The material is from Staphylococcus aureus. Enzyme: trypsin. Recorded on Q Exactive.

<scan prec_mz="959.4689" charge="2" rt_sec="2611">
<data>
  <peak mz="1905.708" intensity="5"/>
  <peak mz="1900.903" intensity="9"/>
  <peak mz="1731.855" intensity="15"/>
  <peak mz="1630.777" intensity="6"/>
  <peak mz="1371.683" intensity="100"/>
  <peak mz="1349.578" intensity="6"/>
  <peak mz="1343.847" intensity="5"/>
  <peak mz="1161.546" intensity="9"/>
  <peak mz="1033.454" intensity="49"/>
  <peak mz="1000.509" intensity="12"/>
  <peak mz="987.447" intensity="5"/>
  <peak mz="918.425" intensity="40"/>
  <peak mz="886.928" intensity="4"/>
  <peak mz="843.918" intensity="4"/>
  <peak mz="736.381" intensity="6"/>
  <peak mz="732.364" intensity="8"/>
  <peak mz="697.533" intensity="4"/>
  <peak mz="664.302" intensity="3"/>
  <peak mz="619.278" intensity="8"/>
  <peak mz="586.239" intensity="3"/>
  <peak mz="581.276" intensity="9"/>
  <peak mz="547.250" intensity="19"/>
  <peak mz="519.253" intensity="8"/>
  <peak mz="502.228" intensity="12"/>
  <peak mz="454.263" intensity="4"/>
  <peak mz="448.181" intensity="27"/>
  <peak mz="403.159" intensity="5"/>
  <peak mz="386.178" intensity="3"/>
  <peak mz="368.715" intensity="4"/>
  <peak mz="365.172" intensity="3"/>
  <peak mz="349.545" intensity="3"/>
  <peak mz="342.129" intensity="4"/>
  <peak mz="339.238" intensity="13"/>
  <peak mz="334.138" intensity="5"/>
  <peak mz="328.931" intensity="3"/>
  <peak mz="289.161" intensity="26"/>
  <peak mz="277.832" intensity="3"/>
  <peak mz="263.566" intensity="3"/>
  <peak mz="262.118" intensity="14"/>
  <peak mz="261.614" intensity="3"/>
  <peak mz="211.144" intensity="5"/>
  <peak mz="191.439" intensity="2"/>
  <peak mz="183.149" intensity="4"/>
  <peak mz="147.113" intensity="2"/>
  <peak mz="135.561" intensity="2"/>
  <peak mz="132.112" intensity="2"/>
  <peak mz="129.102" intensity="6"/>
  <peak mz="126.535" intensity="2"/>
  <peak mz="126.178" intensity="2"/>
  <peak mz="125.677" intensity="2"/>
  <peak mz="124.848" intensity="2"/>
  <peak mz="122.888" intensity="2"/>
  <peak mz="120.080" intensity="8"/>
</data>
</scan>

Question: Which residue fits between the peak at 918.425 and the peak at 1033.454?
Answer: Gap: 115.029 | Match: aspartate (D) | Residue mass: 115.027

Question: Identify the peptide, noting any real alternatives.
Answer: ADFNVPLKDGEITNDNR
Certainty: 99%

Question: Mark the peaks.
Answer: imm F 120.080 | internal-PL-CO 183.149 | internal-PL 211.144 | internal-FN 262.118 | y2 289.161 | b3 334.138 | internal-PLK 339.238 | y3-H2O 386.178 | b4 448.181 | internal-PLKD 454.263 | a5 519.253 | b5 547.250 | y10++ 581.276 | y5 619.278 | y6 732.364 | y8 918.425 | b9 1000.509 | y9 1033.454 | y10 1161.546 | y12 1371.683 | y15 1731.855

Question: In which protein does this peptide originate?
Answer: Phosphoglycerate kinase (pgk, P68820), residues 20 to 36 (shared; other genes: 1).